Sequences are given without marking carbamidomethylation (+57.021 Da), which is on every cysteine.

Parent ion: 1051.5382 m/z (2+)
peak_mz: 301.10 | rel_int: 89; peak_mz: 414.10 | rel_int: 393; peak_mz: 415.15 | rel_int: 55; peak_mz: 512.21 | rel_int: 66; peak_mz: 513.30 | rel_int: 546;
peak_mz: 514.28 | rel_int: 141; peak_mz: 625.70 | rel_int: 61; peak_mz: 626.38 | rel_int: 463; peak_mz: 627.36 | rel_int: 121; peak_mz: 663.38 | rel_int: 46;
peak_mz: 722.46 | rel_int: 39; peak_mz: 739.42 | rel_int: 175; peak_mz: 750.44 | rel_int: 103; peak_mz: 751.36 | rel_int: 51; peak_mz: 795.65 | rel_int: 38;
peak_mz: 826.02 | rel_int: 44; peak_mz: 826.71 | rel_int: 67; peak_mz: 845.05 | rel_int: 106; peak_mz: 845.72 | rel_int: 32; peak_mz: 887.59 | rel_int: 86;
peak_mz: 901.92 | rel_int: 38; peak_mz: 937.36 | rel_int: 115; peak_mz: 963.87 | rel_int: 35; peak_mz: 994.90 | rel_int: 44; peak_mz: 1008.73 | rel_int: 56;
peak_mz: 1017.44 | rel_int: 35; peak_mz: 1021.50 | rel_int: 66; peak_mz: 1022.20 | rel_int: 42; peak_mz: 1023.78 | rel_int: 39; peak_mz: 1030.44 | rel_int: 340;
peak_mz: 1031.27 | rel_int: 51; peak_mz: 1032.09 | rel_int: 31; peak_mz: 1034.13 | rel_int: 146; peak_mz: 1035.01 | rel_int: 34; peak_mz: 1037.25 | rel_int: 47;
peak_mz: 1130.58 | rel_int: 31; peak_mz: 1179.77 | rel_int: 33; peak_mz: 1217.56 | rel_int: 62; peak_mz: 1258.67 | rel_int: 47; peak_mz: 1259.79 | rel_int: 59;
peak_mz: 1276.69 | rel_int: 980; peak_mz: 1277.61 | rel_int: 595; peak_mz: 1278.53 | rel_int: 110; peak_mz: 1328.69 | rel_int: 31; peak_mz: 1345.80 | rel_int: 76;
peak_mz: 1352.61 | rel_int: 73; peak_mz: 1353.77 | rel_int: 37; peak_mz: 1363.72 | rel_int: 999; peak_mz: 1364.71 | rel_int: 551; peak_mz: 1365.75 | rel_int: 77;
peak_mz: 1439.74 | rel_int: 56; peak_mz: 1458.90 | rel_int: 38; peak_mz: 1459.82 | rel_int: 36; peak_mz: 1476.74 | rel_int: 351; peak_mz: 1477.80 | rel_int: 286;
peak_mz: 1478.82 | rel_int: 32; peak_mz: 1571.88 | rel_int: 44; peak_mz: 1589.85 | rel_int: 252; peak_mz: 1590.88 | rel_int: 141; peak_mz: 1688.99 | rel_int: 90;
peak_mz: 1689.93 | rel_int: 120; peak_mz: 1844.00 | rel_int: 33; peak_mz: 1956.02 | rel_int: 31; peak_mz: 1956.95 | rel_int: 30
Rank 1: (+43.01)-ADAIVLLSPEYHSGMSGALK
Confidence in the match: 60%
Next best: (+43.01)-ADAIVLISPEYHSGMSGALK (confidence 30%)
I/L variants: identical fragment masses.
Assignments for the first candidate:
301.10 b3
414.10 b4
415.15 b4 13C
513.30 b5
514.28 b5 13C
626.38 b6
627.36 b6 13C
663.38 y7
722.46 b7-NH3
739.42 b7
750.44 y8
751.36 y8 13C
795.65 y15^2
845.05 y16^2
887.59 y9
937.36 y18^2
1258.67 y12-H2O
1276.69 y12
1277.61 y12 13C
1345.80 y13-H2O
1352.61 b12
1353.77 b12 13C
1363.72 y13
1364.71 y13 13C
1439.74 b13
1476.74 y14
1477.80 y14 13C
1571.88 y15-H2O
1589.85 y15
1590.88 y15 13C
1688.99 y16
1956.02 b19
1956.95 b19 13C

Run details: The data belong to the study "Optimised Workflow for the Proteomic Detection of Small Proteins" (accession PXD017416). This sample is of Bacillus subtilis subsp. subtilis str. 168 origin. The sample: strain: 168 trp+; material: cells; extract: Lys-C digest; method: LTQ Orbitrap Elite, CID. Tandem mass spectra were obtained by CID. MS2 resolution: low (0.5 m/z tolerance).